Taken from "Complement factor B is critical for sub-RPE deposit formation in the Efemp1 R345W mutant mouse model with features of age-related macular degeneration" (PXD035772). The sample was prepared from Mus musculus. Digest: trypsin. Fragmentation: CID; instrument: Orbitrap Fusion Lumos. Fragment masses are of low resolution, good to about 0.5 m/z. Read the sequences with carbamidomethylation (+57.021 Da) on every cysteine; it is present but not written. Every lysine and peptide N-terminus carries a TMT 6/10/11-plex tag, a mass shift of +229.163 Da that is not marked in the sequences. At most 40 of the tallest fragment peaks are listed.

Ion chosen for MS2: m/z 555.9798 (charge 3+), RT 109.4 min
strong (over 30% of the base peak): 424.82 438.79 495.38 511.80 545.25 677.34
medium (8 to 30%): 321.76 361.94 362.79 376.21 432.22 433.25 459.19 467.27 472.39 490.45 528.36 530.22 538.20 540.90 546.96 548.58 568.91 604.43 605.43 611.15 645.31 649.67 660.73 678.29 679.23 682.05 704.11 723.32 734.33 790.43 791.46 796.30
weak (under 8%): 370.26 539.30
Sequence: SEVPPHIFAVANR
Reliability: near certain, 99%
Mods: only the fixed ones
Formula: C73[13C]4H121N20[15N]O20
Explained intensity: 44%
Bonds covered: 7 of 12
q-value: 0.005
From protein: Myosin, heavy chain 15 (Myh15, E9Q264)
Residues: 145-157
Neutral mass: 1664.918 Da
Order taken from the database: S1-E2, V10-R13
Interpreted peaks:
ion	m/z
b5++	370.26
b6++	438.79
y4	459.19
b7++	495.38
y5	530.22
b3	545.25
b8++	568.91
b9++	604.43
y11++	611.15
y6	677.34
y6 iso1	678.29
y7	790.43
y7 iso1	791.46